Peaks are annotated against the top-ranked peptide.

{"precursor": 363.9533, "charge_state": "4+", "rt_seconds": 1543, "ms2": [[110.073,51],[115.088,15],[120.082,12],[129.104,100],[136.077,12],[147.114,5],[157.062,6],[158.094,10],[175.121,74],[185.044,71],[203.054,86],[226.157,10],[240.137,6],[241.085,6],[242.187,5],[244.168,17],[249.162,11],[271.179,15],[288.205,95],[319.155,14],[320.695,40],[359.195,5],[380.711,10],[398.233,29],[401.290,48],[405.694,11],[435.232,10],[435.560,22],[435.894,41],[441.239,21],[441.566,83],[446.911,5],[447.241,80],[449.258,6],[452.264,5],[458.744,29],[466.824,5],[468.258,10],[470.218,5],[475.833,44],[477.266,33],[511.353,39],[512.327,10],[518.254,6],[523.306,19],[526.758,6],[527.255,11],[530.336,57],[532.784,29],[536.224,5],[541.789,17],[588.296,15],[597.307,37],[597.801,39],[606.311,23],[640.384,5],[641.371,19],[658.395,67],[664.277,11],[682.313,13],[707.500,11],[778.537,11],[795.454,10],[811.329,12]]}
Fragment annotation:
| m/z | ion |
|---|---|
| 175.121 | y1 |
| 288.205 | y2 |
| 401.290 | y3 |
| 530.336 | y4 |
| 658.395 | y5 |
| 795.454 | y6 |
| 398.233 | y6^2+ |
| 477.266 | y8^2+ |
| 541.789 | y9^2+ |
| 606.311 | y10^2+ |
| 447.241 | y11^3+ |
| 242.187 | b2 |
| 526.758 | b9^2+ |
| 158.094 | y1-17 |
| 271.179 | y2-17 |
| 512.327 | y4-18 |
| 640.384 | y5-18 |
| 641.371 | y5-17 |
| 320.695 | y5-18^2+ |
| 468.258 | y8-18^2+ |
| 532.784 | y9-18^2+ |
| 597.307 | y10-18^2+ |
| 597.801 | y10-17^2+ |
| 110.073 | H immonium |
Top candidate: IKEQ(deam)GTHQELLR (confidence 99%)
PTMs: deamidation on Q4; Precursor mass error: +7.5 ppm; Explained intensity: 50%; Source protein: ATP-binding cassette sub-family B member 5 (ABCB5, Q2M3G0); Measured neutral mass: 1451.784 Da

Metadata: Organism of origin: Homo sapiens. Digest: trypsin. The fragments were produced by HCD.